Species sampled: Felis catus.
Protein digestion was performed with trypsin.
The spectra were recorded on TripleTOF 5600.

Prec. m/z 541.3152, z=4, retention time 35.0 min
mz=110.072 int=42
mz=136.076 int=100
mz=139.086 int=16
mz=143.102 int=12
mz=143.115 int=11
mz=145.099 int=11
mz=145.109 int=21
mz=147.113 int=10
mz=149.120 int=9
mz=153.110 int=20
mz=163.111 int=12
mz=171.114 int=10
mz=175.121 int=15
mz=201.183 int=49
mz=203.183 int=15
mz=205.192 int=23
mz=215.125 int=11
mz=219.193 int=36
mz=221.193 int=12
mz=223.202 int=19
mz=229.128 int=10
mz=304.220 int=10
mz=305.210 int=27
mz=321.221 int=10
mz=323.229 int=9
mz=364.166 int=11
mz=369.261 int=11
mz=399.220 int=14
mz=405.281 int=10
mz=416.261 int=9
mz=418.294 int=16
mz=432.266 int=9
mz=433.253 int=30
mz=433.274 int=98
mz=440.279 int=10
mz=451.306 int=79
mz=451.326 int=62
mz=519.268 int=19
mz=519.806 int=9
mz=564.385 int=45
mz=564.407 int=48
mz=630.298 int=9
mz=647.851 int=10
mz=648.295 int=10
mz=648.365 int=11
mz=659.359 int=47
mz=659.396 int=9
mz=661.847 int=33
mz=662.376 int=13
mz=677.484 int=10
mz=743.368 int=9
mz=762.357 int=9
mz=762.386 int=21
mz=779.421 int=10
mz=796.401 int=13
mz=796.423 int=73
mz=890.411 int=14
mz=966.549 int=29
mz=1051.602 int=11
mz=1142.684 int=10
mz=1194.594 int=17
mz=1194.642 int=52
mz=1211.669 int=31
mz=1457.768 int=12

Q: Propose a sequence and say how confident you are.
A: {"[iTRAQ8plex]-QPEHLGLDQYIIK[iTRAQ8plex]": 0.99}

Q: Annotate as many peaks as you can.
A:
ion	m/z
H immonium	110.072
Y immonium	136.076
internal LG	171.114
a1	405.281
y12++++	433.253
b1	433.274
y1	451.326
y2	564.407
b3	659.359
b9++	661.847
y3	677.484
b4	796.423
b6	966.549
b8	1194.642